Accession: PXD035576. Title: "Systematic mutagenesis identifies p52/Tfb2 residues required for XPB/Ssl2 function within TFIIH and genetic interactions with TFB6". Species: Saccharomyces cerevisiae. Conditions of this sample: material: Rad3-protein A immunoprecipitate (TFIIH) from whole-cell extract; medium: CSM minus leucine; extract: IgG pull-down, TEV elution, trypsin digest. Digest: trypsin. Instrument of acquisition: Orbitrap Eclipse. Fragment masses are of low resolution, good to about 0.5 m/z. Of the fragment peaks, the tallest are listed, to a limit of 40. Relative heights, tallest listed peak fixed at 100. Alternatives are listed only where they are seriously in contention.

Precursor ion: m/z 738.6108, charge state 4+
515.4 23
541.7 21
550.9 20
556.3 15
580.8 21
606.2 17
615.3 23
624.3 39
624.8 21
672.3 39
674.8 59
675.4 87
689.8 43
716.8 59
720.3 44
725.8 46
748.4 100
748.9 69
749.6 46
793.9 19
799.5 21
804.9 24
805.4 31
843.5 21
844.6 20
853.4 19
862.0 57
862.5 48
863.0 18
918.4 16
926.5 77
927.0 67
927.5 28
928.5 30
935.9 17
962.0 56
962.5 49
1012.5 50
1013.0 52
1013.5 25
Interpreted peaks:
515.4 b9 2+
550.9 b10 2+
556.3 b5
580.8 y10 2+
615.3 b11 2+
672.3 b12 2+
748.4 y13 2+
799.5 b7
804.9 y14 2+
843.5 y7
862.0 y15 2+
926.5 y16 2+
928.5 b8
962.0 y17 2+
1012.5 y18 2+
Best hit: KQDIADQETAENLFTSSTEPSENKIR
Estimated probability: 90%
Competing matches: none
PTMs: none | Formula: C123H199N35O49 | Monoisotopic mass: 2950.4156 Da | Mass error: -0.5 ppm | Bonds covered: 10 of 25 | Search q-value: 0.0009 | From protein: COPII coat assembly protein SEC16 (SEC16, P48415) | Position in protein: 273-298 | Observed mass: 2950.414 Da